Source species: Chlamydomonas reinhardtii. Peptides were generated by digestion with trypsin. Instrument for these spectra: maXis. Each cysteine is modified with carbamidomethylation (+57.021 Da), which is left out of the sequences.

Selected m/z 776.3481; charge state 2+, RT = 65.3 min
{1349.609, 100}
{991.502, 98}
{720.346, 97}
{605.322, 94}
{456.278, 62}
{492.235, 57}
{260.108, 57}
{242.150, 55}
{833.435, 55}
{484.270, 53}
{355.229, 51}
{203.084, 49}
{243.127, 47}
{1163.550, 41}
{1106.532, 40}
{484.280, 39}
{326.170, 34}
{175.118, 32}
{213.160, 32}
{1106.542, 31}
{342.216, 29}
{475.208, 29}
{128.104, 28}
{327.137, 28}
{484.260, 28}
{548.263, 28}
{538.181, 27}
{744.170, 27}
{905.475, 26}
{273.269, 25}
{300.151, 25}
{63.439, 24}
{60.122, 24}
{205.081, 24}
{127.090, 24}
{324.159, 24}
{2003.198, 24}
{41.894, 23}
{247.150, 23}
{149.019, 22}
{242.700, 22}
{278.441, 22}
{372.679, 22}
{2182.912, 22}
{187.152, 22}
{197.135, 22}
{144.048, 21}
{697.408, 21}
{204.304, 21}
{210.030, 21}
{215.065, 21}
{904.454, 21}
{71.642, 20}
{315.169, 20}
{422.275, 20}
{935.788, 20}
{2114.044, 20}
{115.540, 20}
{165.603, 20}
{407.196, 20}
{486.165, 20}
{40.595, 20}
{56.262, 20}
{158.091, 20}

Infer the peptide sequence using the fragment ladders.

The precursor ion at m/z 776.3481 carries charge 2+, so its neutral mass is 1550.682 Da.

y ions in order from the C-terminus, measured from water plus a proton (19.018):
y1 175.118: +156.100 = R
y3 492.235: +317.117 = maybe M + W; order not shown
y4 605.322: +113.087 = L/I
y5 720.346: +115.024 = D
y6 833.435: +113.089 = L/I
y7 904.454: +71.019 = A
y8 991.502: +87.048 = S
y9 1106.532: +115.030 = D
y10 1163.550: +57.018 = G
y12 1349.609: +186.059 = maybe A + D, or E + G; order not shown
Delta mass, final y ion to intact peptide (MH+): 202.08 = maybe A + M, or T + T; order not shown

b ladder (N-terminus first), start = proton (1.007):
b2 203.084: +202.077 = maybe A + M, or D + S, or T + T; order not shown
b3 260.108: +57.024 = G

Between the cleavages of b 260.108 and y 1163.550, by the precursor mass: 129.04 = E

These singly charged ions give only part of the sequence: {202.077}GEGDSALDL{317.117}R. Mass does not tell L from I, so L stands for either.

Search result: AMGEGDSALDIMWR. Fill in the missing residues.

202.077 Da is AM, whose residues add up to 202.078.
317.117 Da is MW, whose residues add up to 317.120.
Whole peptide: calculated 1550.686 Da, measured 1550.682.

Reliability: 0.99
Peak assignments:
y1-NH3: 158.091
y1: 175.118
b2: 203.084
b3: 260.108
y3-NH3: 475.208
y3: 492.235
y4: 605.322
y5: 720.346
y6: 833.435
y7: 904.454
y8: 991.502
y9: 1106.532
y10: 1163.550
y12: 1349.609